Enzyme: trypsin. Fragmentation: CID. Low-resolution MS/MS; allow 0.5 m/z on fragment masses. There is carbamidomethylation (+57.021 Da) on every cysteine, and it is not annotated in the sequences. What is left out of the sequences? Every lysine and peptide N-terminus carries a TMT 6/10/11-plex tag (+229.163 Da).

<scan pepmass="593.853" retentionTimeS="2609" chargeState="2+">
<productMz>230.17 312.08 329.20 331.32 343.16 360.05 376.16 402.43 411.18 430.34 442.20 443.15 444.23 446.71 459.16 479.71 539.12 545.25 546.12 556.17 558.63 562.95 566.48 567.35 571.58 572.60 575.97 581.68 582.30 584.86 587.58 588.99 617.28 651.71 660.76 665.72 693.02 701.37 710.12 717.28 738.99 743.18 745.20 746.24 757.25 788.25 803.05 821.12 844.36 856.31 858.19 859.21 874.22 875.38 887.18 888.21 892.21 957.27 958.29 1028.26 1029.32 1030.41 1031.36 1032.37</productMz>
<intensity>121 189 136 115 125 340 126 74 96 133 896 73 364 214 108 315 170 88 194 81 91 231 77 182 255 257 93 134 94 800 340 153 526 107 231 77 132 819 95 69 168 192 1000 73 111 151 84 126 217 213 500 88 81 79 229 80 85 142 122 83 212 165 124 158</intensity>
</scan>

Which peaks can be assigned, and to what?
y3 329.20, y4 442.20, y7 743.18, y8 856.31, b2 444.23, b3 545.25, b5 745.20, b6 858.19, y3-NH3 312.08, a5 717.28, precursor-H2O^2+ 584.86, y4 M+1 443.15, b5 M+1 746.24, b6 M+1 859.21

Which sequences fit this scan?
TITAEIPGR (confidence 0.98)